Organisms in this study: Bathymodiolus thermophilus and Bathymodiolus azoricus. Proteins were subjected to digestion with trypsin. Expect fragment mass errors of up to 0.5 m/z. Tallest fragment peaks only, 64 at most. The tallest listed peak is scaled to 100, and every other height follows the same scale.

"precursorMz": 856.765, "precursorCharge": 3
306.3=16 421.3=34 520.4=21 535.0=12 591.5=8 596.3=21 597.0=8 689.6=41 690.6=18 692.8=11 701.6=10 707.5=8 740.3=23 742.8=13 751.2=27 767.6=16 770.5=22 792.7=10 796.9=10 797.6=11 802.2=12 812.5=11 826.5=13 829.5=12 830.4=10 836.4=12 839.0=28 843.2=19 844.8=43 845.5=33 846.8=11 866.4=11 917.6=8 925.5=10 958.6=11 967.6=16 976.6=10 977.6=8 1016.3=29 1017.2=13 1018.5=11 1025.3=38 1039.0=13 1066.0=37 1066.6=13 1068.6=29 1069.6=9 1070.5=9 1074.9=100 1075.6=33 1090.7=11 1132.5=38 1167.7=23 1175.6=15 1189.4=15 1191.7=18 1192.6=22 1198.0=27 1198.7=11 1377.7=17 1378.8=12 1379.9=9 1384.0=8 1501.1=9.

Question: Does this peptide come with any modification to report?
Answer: Yes. On the peptide: oxidation on M17.

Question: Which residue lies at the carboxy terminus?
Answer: R, arginine.

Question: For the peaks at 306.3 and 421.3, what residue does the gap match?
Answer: The gap comes to 115.0. The residue that fits is aspartate (D), residue mass 115.0.

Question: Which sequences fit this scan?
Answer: ELHISDPAINTPIVTTM(+15.99)QAVDMR, 0.99

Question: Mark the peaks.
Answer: 1074.9 [b20++]; 689.6 [y12++]; 1132.5 [b21++]; 1025.3 [b19++]; 421.3 [y3]; 845.5 [b8-H2O]; 1016.3 [b19-H2O++]; 1068.6 [y9]; 1198.0 [b22++]; 751.2 [b14++]; 1167.7 [y10]; 740.3 [y13++]; 520.4 [y4]; 596.3 [b11++]; 843.2 [b16-H2O++]; 1191.7 [b11]; 1377.7 [y12]; 306.3 [y2]; 967.6 [y8]; 1039.0 [y19++]; 535.0 [y9++]; 1378.8 [y12 iso1]; 1090.7 [b10]; 866.4 [y7]; 958.6 [b9-H2O]; 976.6 [b9]; 701.6 [b13++]; 792.7 [b15-H2O++ or b7]; 925.5 [b17++]; 796.9 [y14++]; 1069.6 [y9 iso1]; 591.5 [y5]; 1384.0 [b13-H2O]

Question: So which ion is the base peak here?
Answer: m/z 1074.9 is labelled b20++, which refers to the first 20 residues (ELHISDPAINTPIVTTMQAV), charge 2+.